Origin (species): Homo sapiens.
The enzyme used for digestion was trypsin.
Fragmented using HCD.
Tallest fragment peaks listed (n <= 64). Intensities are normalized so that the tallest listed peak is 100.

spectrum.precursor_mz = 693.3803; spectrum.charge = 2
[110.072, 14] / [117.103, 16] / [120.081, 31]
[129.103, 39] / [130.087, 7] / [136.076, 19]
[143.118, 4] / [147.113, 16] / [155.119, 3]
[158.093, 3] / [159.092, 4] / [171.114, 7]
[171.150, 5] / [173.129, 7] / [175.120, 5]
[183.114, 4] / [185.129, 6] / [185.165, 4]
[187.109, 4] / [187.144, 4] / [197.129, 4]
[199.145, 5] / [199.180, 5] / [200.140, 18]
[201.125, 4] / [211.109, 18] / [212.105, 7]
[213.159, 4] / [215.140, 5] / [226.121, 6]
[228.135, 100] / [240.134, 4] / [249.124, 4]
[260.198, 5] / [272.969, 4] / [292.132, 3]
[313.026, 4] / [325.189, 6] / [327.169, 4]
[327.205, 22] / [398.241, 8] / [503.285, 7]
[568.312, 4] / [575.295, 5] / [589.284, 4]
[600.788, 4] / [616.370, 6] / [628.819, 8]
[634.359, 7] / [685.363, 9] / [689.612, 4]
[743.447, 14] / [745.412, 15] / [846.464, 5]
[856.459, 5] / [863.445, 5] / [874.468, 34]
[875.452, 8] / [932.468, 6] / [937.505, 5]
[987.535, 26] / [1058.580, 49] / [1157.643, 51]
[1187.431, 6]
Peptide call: VQVALEELQDLK via the M+1 peak
Certainty: 90%
Mods: none
Chemical formula: C61H105N15O21
Monoisotopic mass: 1383.7609 Da
Matched intensity: 56%
Bond coverage: 8 of 11
Taxon: Homo sapiens
Residues whose order the peaks leave open: V1-Q2, L5-E6, Q9-D10
Labelled peaks: y1-H2O = 129.103; y1-NH3 = 130.087; internal VA-CO = 143.118; y1 = 147.113; internal VA = 171.114; internal AL = 185.129; a2 = 200.140; b2-NH3 = 211.109; b2 = 228.135; y2 = 260.198; b3 = 327.205; b4 = 398.241; y4 = 503.285; y5 = 616.370; y6 = 745.412; y8 = 987.535; y9 = 1058.580; y10 = 1157.643